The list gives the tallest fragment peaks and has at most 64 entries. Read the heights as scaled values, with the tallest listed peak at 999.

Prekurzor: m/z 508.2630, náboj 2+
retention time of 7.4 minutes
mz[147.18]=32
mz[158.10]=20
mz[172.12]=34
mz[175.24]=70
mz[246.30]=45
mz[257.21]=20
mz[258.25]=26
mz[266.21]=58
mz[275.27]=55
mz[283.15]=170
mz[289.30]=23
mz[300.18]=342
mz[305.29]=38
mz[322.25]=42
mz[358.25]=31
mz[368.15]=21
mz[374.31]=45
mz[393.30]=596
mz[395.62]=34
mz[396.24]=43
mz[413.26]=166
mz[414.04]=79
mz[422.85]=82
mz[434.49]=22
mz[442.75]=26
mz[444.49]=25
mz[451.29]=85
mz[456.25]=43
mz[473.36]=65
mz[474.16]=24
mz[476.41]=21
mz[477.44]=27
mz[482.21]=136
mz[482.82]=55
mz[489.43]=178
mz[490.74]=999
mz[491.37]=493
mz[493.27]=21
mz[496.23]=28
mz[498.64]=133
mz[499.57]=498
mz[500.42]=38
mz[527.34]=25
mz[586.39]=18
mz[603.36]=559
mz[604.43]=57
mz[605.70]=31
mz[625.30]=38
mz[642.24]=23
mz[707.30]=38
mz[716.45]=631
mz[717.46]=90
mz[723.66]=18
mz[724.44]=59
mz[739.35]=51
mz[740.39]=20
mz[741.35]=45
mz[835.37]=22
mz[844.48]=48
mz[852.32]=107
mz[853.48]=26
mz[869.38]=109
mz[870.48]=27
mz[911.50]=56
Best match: NGQINDVQK [confident]
Modified residues: none
Explained intensity: 51%
Backbone bonds with an ion: 8 of 8
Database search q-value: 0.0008
From protein: Myotrophin (A0A8W8N0V6)
Position in protein: 10-18
Protein's organism: Magallana gigas
Measured neutral mass: 1014.511 Da
Matched peaks: 147.18 (y1) | 172.12 (b2) | 257.21 (y2-H2O) | 258.25 (y2-NH3) | 275.27 (y2) | 283.15 (b3-NH3) | 300.18 (b3) | 374.31 (y3) | 396.24 (b4-NH3) | 413.26 (b4) | 422.85 (y7 2+) | 451.29 (y8 2+) | 489.43 (y4) | 499.57 (parent-H2O 2+) | 527.34 (b5) | 586.39 (y5-NH3) | 603.36 (y5) | 604.43 (y5 isotope) | 625.30 (b6-NH3) | 642.24 (b6) | 716.45 (y6) | 717.46 (y6 isotope) | 724.44 (b7-NH3) | 741.35 (b7) | 844.48 (y7) | 852.32 (b8-NH3) | 853.48 (b8-NH3 isotope) | 869.38 (b8) | 870.48 (b8 isotope)

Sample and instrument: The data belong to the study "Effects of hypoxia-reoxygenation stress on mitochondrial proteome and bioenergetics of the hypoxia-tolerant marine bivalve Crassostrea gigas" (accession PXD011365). Sampled organism(s): Magallana gigas. Conditions of this sample: material: gill mitochondria. Protein cleavage by trypsin. The technique used to fragment the peptides was CID. Fragments were measured at unit resolution, so match them within 0.5 m/z.